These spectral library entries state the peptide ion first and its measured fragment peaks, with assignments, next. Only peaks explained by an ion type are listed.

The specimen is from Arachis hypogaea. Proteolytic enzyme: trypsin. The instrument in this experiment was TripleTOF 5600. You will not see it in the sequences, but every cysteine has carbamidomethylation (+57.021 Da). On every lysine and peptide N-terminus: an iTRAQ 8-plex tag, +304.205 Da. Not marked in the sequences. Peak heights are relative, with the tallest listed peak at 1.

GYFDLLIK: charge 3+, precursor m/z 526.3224
- 136.0760 0.079 Y immonium
- 263.1034 0.067 int(FD)
- 305.2100 0.054 intact tag
- 362.2327 0.293 b1
- 451.3153 0.470 y1
- 497.3017 0.165 a2
- 564.4005 0.293 y2
- 672.3616 0.094 b3
- 677.4921 0.034 y3
- 787.3925 1.000 b4
- 872.4824 0.053 a5
- 900.4744 0.175 b5
- 1013.5574 0.031 b6
ID confidence: 0.99

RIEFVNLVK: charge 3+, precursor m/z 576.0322
- 305.2102 0.251 intact tag
- 451.3188 1.000 y1
- 550.3907 0.438 y2
- 557.3643 0.181 b2-NH3
- 588.8652 0.175 b7++
- 675.4483 0.176 a3
- 686.4143 0.350 b3-NH3
- 703.4362 0.304 b3
- 833.4670 0.111 b4-NH3
- 850.5071 0.369 b4
- 921.5786 0.105 a5
- 949.5718 0.340 b5
- 1063.6187 0.351 b6
- 1176.7079 0.117 b7
ID confidence: 0.99

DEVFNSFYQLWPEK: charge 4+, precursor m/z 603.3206
- 136.0765 0.512 Y immonium
- 305.2139 0.130 intact tag
- 420.2321 0.139 b1
- 451.3156 1.000 y1
- 549.2848 0.659 b2
- 580.3543 0.181 y2
- 620.3498 0.140 a3
- 648.3564 0.277 b3
- 677.4135 0.382 y3
- 795.4321 0.154 b4
- 909.4654 0.162 b5
ID confidence: 0.99

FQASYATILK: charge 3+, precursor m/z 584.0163
- 136.0755 1.000 Y immonium
- 305.2101 0.147 intact tag
- 424.2794 0.102 a1
- 451.3135 0.938 y1
- 452.2813 0.604 b1
- 580.3444 0.329 b2
- 651.3696 0.153 b3
- 677.4754 0.095 y3
- 720.4039 0.553 b4-H2O
- 738.4066 0.274 b4
- 901.4758 0.122 b5
- 972.5049 0.141 b6
ID confidence: 0.99

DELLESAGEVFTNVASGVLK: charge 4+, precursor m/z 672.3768
- 102.0556 0.041 E immonium
- 216.0994 0.118 int(TN)
- 286.1380 0.047 int(GEV)
- 363.1654 0.043 int(FTN)
- 420.2381 0.401 b1
- 451.3172 0.407 y1
- 521.2870 0.077 a2
- 549.2791 0.545 b2
- 564.4002 0.305 y2
- 634.3664 0.116 a3
- 662.3687 1.000 b3
- 663.4743 0.041 y3
- 720.4889 0.071 y4
- 775.4474 0.398 b4
- 807.5169 0.132 y5
- 878.5596 0.106 y6
- 904.4888 0.184 b5
- 973.5164 0.087 b6-H2O
- 991.5309 0.062 b6
- 1044.5463 0.040 b7-H2O
- 1062.5563 0.046 b7
- 1248.6243 0.050 b9
ID confidence: 0.99